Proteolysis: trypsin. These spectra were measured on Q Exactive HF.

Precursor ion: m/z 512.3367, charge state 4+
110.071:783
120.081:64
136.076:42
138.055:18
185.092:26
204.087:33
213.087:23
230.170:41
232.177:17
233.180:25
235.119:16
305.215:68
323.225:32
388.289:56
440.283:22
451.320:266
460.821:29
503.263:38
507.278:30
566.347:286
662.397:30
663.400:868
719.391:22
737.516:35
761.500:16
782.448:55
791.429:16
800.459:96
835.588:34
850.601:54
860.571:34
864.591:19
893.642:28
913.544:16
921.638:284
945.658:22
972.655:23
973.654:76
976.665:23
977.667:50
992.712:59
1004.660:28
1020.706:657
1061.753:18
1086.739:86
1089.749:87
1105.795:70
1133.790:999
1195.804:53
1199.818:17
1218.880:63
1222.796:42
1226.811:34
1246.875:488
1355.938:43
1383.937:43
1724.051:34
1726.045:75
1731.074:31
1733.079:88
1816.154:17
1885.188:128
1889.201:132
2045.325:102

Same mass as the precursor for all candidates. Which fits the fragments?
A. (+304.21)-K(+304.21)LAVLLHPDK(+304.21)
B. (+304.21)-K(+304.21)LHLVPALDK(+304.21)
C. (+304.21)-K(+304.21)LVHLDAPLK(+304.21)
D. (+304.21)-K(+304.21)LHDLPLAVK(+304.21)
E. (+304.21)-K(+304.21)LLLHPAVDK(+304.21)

(A)

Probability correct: 0.99
Assignments:
110.071  imm(H)
185.092  internal-PD-CO
213.087  internal-PD
235.119  internal-HP
305.215  whole tag
451.320  y1
566.347  y2
663.400  y3
737.516  b1
782.448  y4-H2O
800.459  y4
850.601  b2
893.642  a3
913.544  y5
921.638  b3
992.712  a4
1020.706  b4
1105.795  a5
1133.790  b5
1218.880  a6
1246.875  b6
1355.938  a7
1383.937  b7